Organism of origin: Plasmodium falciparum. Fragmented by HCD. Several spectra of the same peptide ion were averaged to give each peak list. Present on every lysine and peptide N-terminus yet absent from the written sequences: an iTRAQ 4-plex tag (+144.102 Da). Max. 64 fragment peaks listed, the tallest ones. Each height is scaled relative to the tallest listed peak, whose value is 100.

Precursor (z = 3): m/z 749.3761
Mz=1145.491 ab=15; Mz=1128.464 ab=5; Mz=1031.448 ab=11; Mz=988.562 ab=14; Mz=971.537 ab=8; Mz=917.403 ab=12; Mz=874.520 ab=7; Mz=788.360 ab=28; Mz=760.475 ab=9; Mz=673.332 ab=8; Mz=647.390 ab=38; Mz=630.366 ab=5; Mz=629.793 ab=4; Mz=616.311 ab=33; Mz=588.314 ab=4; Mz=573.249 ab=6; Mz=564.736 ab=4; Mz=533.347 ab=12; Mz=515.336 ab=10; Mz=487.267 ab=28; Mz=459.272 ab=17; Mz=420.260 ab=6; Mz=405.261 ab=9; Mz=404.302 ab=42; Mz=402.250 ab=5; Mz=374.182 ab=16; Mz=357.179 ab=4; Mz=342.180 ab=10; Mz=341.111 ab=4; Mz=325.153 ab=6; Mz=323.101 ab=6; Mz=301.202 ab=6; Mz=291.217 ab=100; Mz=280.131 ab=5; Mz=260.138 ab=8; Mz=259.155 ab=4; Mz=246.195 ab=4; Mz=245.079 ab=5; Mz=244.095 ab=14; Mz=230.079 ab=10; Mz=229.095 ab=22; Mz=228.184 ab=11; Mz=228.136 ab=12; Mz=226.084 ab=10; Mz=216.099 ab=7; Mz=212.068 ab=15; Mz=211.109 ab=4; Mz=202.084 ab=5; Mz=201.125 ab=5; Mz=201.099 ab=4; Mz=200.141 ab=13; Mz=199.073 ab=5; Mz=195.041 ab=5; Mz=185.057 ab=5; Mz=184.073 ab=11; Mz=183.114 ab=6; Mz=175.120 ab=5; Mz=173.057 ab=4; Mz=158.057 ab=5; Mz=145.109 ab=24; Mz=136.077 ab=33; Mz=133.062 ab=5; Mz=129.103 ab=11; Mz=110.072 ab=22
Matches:
#1 DNLEGDENNINNINELK, probability 0.99
Mods: only the fixed ones
Explained intensity: 71%
Bonds covered: 16 of 16
Residues whose order the peaks leave open: none
Ions assigned: 145.109 (cleaved tag), 173.057 (GD internal), 200.141 (NL-CO internal), 201.099 (NN-CO internal), 216.099 (EN-CO internal), 226.084 (EN-H2O internal), 228.136 (NL internal), 229.095 (NN internal), 244.095 (EN internal), 245.079 (DE internal), 260.138 (b1), 291.217 (y1), 342.180 (NNI internal), 357.179 (NLE internal), 374.182 (b2), 404.302 (y2), 459.272 (a3), 487.267 (b3), 515.336 (y3-H2O), 533.347 (y3), 588.314 (a4), 616.311 (b4), 630.366 (y4-NH3), 647.390 (y4), 673.332 (b5), 760.475 (y5), 788.360 (b6), 874.520 (y6), 917.403 (b7), 971.537 (y7-NH3), 988.562 (y7), 1031.448 (b8), 1128.464 (b9-NH3), 1145.491 (b9)